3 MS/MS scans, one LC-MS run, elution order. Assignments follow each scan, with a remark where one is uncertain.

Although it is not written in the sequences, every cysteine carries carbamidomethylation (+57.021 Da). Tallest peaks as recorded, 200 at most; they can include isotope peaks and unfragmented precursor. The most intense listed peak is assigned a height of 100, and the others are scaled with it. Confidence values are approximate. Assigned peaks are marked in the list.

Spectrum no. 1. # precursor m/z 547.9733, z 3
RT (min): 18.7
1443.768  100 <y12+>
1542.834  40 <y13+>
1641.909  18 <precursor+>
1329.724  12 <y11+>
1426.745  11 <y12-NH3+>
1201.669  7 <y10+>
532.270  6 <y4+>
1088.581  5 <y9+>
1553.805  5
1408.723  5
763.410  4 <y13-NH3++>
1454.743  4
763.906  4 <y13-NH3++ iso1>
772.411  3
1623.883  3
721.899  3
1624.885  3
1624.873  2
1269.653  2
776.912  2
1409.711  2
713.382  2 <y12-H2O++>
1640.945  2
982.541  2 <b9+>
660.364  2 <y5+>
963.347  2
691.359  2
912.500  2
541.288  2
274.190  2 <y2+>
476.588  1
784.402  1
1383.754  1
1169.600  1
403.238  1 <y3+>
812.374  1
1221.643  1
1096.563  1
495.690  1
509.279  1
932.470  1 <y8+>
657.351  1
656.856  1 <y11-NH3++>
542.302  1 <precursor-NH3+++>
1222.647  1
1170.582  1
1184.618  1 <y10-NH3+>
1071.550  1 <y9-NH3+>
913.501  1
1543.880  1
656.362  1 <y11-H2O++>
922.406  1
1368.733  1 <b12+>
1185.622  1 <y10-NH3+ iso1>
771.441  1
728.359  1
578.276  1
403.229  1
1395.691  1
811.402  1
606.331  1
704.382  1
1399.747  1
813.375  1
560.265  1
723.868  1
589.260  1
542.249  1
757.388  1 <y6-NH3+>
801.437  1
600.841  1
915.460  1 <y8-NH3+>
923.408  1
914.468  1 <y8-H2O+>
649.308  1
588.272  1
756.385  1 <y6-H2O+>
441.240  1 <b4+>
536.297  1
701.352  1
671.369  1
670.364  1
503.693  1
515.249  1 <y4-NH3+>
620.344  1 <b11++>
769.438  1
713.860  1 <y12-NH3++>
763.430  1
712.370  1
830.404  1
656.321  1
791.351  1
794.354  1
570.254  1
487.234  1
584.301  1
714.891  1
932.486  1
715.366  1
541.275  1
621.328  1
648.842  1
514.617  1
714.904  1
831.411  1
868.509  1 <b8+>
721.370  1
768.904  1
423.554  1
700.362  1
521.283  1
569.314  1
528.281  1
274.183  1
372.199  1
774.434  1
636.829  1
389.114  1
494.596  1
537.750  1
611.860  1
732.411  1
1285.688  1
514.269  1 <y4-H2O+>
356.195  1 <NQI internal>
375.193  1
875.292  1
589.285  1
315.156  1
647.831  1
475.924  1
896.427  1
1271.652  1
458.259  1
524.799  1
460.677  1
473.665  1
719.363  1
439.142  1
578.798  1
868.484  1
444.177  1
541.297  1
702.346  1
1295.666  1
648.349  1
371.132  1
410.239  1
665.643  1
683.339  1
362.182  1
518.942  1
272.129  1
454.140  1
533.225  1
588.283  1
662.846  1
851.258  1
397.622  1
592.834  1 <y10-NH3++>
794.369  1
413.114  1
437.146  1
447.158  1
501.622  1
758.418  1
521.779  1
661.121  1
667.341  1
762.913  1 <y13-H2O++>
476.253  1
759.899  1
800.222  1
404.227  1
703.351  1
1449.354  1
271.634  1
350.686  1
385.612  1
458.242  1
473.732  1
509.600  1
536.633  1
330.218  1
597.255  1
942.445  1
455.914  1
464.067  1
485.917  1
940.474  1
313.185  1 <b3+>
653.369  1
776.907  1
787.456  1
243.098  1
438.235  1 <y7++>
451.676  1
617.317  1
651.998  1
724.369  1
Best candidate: VVNQIRGTNKQ[+0.9840]EVR [confident]
Mods: deamidation on Q11
Theoretical neutral mass: 1640.8958 Da
Protein's organism: Chryseobacterium nematophagum
Neutral mass: 1640.898 Da

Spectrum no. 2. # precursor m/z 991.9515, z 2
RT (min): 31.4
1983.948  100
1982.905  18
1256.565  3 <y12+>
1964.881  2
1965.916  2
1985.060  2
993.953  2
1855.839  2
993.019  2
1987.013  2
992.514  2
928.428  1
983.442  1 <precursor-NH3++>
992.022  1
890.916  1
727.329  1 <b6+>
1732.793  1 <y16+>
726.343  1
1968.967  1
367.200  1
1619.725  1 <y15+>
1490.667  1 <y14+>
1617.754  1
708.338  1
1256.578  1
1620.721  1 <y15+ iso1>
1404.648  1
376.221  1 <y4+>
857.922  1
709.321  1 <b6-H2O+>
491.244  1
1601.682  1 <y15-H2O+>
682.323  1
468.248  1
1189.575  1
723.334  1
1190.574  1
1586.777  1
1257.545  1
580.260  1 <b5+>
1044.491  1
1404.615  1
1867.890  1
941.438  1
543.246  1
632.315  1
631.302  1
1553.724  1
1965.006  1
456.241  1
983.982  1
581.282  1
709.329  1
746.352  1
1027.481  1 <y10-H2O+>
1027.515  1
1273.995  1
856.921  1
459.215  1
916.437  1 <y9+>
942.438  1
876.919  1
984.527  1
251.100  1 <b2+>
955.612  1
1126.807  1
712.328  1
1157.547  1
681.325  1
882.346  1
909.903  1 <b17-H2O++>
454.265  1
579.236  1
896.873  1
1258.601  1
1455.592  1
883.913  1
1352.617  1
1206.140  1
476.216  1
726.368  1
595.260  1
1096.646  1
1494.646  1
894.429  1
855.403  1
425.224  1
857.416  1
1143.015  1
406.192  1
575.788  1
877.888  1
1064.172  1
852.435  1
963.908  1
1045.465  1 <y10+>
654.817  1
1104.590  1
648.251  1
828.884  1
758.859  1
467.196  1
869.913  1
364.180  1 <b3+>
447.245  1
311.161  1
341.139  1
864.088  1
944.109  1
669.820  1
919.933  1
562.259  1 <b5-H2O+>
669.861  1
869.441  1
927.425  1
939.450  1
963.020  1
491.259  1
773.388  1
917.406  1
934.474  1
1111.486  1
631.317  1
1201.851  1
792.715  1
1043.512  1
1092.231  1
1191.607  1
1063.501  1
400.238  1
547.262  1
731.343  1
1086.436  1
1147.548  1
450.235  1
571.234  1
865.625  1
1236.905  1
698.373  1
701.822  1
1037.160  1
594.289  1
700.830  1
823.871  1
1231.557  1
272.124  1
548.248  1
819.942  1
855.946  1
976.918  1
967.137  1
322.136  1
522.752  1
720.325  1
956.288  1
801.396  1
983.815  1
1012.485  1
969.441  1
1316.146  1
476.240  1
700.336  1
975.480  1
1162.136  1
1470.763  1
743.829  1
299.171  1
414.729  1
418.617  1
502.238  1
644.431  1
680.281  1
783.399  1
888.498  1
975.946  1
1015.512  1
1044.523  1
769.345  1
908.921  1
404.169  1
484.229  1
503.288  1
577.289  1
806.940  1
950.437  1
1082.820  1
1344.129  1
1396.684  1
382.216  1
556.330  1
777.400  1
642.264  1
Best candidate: SYIQ[+0.9840]SFPNQ[+0.9840]GHTMNASAK [unlikely] / SYIQ[+0.9840]SFPN[+0.9840]QGHTMNASAK [unlikely] / SYIQ[+0.9840]SFPNQGHTMN[+0.9840]ASAK [unlikely] / SYIQSFPNQGHTMN[+0.9840]ASAK as its M+1 isotope [unlikely]
Neutral mass: 1981.888 Da

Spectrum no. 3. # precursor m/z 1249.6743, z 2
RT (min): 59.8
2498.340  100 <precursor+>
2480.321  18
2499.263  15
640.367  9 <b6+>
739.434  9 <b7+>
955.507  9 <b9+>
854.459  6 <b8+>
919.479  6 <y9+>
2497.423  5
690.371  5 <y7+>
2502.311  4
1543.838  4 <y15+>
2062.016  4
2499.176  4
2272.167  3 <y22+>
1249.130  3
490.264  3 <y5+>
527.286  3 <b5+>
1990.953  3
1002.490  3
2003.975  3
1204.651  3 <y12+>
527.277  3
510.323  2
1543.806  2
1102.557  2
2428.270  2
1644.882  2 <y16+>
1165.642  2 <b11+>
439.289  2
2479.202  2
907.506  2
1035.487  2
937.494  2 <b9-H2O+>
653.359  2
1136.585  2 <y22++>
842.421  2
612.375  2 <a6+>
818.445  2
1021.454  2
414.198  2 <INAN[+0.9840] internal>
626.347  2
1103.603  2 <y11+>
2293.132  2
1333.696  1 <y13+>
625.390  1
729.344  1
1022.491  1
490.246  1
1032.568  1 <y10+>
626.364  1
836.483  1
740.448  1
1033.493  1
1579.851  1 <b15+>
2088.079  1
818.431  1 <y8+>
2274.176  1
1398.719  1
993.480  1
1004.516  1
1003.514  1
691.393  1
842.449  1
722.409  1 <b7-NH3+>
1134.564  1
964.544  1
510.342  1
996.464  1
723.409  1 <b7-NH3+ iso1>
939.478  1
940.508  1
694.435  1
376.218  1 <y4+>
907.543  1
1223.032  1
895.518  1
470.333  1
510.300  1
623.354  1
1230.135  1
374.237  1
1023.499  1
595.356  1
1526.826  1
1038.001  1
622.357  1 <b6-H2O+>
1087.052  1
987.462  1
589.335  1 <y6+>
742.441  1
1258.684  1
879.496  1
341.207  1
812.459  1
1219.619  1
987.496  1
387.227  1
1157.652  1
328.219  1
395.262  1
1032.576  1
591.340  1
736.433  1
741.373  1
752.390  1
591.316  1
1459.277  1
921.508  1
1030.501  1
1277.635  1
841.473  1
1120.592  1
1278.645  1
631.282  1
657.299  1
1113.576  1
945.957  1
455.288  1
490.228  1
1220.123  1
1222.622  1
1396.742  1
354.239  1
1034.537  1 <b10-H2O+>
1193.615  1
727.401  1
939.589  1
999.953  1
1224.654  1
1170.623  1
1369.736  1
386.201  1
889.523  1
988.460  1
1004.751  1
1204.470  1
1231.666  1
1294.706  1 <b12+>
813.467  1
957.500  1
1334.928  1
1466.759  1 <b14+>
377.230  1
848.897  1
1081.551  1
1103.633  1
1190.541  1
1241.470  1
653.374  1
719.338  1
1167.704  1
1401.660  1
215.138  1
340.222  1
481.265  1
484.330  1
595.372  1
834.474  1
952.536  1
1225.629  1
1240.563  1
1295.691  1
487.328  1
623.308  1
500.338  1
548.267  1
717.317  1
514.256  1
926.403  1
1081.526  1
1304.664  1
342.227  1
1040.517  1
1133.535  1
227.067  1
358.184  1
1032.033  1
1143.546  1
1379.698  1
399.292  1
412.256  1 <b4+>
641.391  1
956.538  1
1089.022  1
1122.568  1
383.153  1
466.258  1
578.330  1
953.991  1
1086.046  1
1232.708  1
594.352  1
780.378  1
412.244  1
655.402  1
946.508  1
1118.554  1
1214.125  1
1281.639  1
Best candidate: LINAN[+0.9840]IVDTPLETAITQTVNGTAK [possible] / LIN[+0.9840]ANIVDTPLETAITQTVNGTAK [possible]
Same sequence; the site is what is uncertain.
Protein's organism: Chryseobacterium nematophagum
Neutral mass: 2497.334 Da

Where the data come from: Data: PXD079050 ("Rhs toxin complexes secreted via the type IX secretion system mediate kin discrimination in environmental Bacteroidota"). The sample was prepared from Chryseobacterium nematophagum. Conditions of this sample: material: culture supernatant (secreted proteins); genotype: wild type; time: overnight culture; extract: TCA precipitation. Protease: trypsin. The mass spectrometer was timsTOF HT.